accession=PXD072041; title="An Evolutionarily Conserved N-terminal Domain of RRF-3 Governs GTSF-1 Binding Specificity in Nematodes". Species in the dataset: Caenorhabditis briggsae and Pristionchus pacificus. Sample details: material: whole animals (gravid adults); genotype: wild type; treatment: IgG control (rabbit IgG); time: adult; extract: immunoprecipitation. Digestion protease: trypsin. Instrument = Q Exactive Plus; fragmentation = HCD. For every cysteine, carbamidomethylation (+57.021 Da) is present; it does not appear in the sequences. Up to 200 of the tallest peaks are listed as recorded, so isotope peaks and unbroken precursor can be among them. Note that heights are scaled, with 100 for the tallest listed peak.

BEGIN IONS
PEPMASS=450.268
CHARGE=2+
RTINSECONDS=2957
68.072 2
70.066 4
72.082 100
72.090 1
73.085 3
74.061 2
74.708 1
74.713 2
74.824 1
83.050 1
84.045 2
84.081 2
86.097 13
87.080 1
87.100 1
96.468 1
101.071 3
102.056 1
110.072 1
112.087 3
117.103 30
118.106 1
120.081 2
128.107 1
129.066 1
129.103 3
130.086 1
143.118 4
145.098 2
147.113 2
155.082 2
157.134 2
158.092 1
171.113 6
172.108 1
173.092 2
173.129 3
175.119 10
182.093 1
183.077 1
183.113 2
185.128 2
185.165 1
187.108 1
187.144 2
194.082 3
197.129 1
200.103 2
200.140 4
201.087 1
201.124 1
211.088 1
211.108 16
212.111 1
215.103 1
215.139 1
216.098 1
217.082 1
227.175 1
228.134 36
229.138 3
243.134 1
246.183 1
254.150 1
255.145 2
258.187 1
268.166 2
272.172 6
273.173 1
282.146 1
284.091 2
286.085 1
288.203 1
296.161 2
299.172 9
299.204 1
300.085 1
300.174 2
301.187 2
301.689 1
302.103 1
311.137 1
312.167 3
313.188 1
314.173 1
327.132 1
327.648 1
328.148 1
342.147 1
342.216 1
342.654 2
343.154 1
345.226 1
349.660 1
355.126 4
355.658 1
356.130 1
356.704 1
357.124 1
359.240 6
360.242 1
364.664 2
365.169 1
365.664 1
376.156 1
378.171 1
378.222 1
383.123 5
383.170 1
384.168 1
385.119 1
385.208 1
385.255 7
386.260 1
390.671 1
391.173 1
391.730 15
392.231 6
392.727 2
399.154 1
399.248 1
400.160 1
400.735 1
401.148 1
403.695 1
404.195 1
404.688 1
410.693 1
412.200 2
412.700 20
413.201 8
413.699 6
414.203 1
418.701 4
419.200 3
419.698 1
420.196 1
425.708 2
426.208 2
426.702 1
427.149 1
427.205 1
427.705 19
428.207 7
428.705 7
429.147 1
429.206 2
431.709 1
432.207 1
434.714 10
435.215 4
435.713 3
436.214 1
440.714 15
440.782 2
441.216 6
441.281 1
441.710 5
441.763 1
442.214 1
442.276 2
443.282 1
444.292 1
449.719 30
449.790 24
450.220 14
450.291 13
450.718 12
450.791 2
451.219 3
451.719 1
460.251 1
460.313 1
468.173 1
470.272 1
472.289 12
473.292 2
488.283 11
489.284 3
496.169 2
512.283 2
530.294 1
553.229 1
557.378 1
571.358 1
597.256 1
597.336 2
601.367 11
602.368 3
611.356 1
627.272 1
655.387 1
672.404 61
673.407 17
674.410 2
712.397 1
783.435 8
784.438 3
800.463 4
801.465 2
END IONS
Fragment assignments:
175.119,y1
288.203,y2
359.240,y3
488.283,y4
601.367,y5
301.187,y5++
672.404,y6
800.463,y7
400.735,y7++
228.134,b2
299.172,b3
158.092,y1-NH3
342.216,y3-NH3
470.272,y4-H2O
783.435,y7-NH3
391.730,y7-H2O++
211.108,b2-NH3
282.146,b3-NH3
200.140,a2
157.134,internal AI-CO
172.108,internal QA-CO
173.092,internal EA-CO
183.077,internal EA-H2O
185.128,internal AI
200.103,internal QA
201.087,internal EA
215.139,internal IE-CO
243.134,internal IE
296.161,internal AIE-H2O
313.188,internal QAI
314.173,internal AIE
385.208,internal AIEA
72.082,imm(V)
84.045,imm(E-H2O)
86.097,imm(L/I)
101.071,imm(Q)
102.056,imm(E)
112.087,imm(R-NH3)
73.085,imm(V) isotope
87.100,imm(L/I) isotope
212.111,b2-NH3 isotope
229.138,b2 isotope
300.174,b3 isotope
301.689,y5++ isotope
360.242,y3 isotope
392.231,y7-H2O++ isotope
489.284,y4 isotope
602.368,y5 isotope
673.407,y6 isotope
674.410,y6 2nd isotope
784.438,y7-NH3 isotope
801.465,y7 isotope
Call: VQAIEALR (99%)
Modifications: none | Chemical formula: C39H70N12O12 | Calculated mass: 898.5236 Da | Order taken from the database: none